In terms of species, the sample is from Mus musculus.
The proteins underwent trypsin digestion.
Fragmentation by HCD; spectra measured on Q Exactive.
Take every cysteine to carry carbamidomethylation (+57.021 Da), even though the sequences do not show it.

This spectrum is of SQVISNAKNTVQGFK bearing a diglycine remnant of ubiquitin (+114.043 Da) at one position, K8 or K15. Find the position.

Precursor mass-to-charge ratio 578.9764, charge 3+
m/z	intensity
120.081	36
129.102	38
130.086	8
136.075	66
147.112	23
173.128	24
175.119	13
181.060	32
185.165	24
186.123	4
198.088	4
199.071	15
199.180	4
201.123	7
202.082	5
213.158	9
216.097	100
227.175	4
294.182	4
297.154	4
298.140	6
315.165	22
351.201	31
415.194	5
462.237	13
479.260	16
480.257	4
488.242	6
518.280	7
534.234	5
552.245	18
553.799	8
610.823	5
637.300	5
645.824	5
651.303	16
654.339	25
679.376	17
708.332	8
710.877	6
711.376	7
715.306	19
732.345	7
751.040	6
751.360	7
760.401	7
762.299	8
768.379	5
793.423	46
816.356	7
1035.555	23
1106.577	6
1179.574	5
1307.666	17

The observation of y1 at 147.112, y3 at 351.201 and y6 at 679.376 is consistent with K8 and inconsistent with K15. The position is K8, as in SQVISNAK[+114.0429]NTVQGFK.

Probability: 99%
Peaks accounted for:
216.10	b2
793.42	y7
129.10	y1-H2O
120.08	immonium F
351.20	y3
654.34	y11^2
185.17	internal-VI-CO
173.13	internal-IS-CO
147.11	y1
1035.56	y8
315.17	b3
1307.67	y11
679.38	y6
479.26	y4
199.07	b2-NH3
462.24	y4-NH3
213.16	internal-VI
553.80	y9^2
130.09	y1-NH3
711.38	y12^2 isotope
201.12	internal-IS
518.28	y8^2
710.88	y12^2
298.14	b3-NH3
645.82	y11-NH3^2
202.08	internal-SN
610.82	y10^2
297.15	b3-H2O
294.18	y2
198.09	b2-H2O